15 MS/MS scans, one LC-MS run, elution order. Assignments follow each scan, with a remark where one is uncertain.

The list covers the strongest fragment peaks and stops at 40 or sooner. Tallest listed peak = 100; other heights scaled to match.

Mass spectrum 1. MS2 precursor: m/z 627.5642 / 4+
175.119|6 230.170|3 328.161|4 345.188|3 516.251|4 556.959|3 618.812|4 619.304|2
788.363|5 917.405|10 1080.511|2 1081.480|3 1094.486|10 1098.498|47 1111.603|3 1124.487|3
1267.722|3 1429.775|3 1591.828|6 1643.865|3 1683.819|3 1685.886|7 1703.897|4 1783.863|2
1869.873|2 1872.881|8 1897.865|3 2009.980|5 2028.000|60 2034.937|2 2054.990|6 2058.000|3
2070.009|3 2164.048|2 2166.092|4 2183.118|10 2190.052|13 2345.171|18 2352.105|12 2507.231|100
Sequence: unassigned

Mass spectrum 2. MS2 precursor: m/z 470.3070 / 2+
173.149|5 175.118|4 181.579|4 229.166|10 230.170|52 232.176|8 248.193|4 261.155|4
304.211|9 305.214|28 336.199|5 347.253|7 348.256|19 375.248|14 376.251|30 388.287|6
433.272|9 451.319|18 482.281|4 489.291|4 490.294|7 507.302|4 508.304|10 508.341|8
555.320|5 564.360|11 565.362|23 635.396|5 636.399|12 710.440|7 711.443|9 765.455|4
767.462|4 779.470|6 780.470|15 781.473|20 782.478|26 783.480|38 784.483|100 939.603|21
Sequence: no peptide assigned

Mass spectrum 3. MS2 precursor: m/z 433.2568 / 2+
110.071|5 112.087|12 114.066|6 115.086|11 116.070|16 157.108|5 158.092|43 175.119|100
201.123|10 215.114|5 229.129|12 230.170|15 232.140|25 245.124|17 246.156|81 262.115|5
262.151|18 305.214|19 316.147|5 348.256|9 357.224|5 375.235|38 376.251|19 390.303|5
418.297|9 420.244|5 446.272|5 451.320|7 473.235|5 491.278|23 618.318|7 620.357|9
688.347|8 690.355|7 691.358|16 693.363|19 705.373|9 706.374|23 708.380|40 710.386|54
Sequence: unknown

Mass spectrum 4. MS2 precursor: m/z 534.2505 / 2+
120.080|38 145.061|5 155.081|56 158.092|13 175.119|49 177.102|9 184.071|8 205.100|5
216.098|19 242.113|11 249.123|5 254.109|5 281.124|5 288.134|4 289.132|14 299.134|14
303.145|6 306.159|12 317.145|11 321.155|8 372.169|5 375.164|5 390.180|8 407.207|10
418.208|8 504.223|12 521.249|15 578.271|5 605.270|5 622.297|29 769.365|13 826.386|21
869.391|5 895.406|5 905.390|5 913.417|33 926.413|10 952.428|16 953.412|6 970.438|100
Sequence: no confident match

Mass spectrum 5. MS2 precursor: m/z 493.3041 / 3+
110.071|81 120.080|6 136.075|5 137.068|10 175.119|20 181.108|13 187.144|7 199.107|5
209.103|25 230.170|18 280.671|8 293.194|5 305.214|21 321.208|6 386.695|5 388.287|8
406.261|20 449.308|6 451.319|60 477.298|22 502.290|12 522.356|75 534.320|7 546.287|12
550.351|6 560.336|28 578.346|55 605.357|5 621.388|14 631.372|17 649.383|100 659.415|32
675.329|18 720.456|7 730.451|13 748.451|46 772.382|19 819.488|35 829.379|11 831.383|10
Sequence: unknown

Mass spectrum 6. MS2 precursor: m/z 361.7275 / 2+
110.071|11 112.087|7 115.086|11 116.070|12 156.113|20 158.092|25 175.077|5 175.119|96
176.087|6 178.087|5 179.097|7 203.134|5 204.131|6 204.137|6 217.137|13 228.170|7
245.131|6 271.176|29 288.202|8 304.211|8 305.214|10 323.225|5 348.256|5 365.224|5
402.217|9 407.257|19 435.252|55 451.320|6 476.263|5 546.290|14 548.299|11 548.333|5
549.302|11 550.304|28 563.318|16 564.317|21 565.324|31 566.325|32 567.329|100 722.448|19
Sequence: unidentified

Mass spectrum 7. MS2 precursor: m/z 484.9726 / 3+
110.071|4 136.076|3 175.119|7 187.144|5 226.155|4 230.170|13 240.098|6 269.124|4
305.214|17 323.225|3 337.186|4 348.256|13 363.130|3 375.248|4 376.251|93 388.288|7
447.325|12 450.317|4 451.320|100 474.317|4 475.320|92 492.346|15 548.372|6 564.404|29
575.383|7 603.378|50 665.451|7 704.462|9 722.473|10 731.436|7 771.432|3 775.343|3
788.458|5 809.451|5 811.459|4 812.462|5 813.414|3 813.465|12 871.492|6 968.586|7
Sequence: [+304.2071]-AVQQGTIK[+304.2071] (confidence 99%)
Mods: a TMTpro tag on the N-terminus and a TMTpro tag on K8; Elemental formula: C52[13C]14H115N13[15N]4O18; From protein: Retinoid-inducible serine carboxypeptidase (Scpep1, Q920A5)
Assignments: 451.32 = y1+ | 376.25 = b1+ | 475.32 = b2+ | 603.38 = b3+ | 564.40 = y2+ | 305.21 = tag ion | 348.26 = a1+ | 447.33 = a2+ | 722.47 = y4+ | 704.46 = y4-H2O+ | 575.38 = a3+ | 665.45 = y3+ | 731.44 = b4+ | 871.49 = b6-H2O+ | 788.46 = b5+ | 771.43 = b5-NH3+

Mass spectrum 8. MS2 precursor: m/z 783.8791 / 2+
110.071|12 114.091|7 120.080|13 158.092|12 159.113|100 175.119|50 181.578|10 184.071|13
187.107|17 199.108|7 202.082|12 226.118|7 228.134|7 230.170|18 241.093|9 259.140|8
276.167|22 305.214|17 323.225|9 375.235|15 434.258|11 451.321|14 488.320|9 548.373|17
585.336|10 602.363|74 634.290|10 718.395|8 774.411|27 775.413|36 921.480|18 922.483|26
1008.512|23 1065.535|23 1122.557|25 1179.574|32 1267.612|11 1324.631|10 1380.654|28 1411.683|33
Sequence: not identified

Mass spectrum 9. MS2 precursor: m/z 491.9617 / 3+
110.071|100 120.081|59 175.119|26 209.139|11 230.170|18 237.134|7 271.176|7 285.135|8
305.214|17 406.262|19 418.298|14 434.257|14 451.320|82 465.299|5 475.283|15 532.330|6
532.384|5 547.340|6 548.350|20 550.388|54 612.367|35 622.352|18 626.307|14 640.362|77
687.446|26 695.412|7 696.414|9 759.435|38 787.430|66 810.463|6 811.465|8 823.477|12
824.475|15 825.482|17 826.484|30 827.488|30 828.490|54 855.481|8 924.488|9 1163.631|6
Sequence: [+304.2071]-TSFFHVK[+304.2071] (confidence 85%)
Mods: a TMTpro tag on the N-terminus and a TMTpro tag on K7; Elemental formula: C58[13C]14H110N12[15N]4O16; From protein: AP-2 complex subunit mu (Ap2m1, P84091)
Assignments: 110.07 = imm. H | 451.32 = y1+ | 640.36 = b3+ | 787.43 = b4+ | 120.08 = imm. F | 550.39 = y2+ | 759.44 = a4+ | 612.37 = a3+ | 687.45 = y3+ | 406.26 = b1+ | 622.35 = b3-H2O+ | 305.21 = tag ion | 475.28 = b2-H2O+ | 209.14 = internal-HV-CO | 924.49 = b5+ | 285.14 = internal-FH | 237.13 = internal-HV | 465.30 = a2+

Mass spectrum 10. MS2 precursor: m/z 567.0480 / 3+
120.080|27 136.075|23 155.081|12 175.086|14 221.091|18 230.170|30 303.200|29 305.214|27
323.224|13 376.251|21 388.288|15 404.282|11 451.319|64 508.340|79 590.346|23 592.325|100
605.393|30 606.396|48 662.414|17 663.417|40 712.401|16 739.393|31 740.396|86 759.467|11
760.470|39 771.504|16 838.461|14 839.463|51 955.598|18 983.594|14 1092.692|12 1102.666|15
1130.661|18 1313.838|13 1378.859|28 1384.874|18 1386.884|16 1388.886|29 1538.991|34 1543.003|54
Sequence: unknown
Part of the spectrum fits: [+304.2071]-ATDFVVPGPGK[+304.2071] (3+), giving 451.32 = y1+ | 508.34 = y2+ | 592.33 = b3+ | 605.39 = y3+ | 662.41 = y4+ | 739.39 = b4+ | 759.47 = y5+ | 838.46 = b5+

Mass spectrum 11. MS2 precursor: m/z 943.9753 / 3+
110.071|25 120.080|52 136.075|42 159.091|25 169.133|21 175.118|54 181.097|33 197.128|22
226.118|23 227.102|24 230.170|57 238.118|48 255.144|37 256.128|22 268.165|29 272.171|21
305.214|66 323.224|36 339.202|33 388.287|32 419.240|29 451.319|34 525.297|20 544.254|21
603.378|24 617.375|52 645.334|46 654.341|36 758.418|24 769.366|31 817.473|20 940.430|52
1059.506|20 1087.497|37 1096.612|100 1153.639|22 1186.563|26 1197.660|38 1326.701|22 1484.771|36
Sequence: no confident match

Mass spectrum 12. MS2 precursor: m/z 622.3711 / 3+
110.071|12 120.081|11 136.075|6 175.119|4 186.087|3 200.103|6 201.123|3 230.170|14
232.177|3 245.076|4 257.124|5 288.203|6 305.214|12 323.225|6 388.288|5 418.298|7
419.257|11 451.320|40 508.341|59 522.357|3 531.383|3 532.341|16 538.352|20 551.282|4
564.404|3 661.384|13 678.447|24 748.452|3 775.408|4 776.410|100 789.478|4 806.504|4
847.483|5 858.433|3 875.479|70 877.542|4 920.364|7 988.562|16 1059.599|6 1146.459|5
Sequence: unknown

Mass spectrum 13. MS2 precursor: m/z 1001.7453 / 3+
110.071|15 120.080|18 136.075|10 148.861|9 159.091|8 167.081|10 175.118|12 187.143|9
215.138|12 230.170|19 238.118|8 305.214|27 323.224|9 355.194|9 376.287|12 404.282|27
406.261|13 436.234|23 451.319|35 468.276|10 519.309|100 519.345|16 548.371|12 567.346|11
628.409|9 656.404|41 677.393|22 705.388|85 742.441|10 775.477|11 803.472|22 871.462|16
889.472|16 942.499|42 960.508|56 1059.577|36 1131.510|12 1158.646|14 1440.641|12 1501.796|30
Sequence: not identified

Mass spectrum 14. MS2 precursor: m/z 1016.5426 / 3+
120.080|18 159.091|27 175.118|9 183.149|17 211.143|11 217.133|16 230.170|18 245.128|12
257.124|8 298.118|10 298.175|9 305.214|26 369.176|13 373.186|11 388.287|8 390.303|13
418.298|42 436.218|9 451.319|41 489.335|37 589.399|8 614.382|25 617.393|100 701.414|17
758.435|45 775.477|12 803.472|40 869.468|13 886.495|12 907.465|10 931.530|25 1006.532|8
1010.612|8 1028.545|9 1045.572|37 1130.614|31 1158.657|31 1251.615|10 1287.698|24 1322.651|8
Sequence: [+304.2071]-GSEK[+304.2071]PLEQTFANMVSSLGSGMIR (confidence 90%)
Mods: a TMTpro tag on the N-terminus and a TMTpro tag on K4; Elemental formula: C119[13C]14H221N31[15N]4O41S2; From protein: Phosphatidylinositol-3-phosphatase SAC1 (Sacm1l, Q9EP69)
Assignments: 305.21 = tag ion | 120.08 = imm. F | 907.47 = y9+ | 1251.62 = y12+ | 175.12 = y1+ | 1006.53 = y10+ | 1010.61 = b4+ | 1322.65 = y13+

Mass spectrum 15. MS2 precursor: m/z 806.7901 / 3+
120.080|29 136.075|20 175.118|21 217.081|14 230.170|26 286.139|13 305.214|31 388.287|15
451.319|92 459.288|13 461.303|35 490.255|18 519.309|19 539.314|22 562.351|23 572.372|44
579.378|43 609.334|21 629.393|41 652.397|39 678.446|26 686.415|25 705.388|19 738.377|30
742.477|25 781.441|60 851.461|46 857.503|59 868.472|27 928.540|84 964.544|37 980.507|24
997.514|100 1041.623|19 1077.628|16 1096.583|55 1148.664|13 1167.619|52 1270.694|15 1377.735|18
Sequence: no confident match
Part of the spectrum fits: [+304.2071]-AYLESEVAISEELVQK[+304.2071] (3+), giving 451.32 = y1+ | 539.31 = b2+ | 579.38 = y2+ | 652.40 = b3+ | 678.45 = y3+ | 781.44 = b4+ | 868.47 = b5+ | 997.51 = b6+ | 1096.58 = b7+ | 1167.62 = b8+

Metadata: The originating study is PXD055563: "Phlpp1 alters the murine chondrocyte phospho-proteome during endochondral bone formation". Sample organism: Mus musculus. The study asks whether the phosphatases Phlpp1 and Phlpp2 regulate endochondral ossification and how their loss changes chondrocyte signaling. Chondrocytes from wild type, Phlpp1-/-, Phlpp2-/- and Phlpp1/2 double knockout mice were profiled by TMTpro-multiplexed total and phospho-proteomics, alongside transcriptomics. Conditions of this sample: material: chondrocytes; extract: total protein (unenriched); fraction: 09. Protease: trypsin. The mass spectrometer was Orbitrap Fusion Lumos.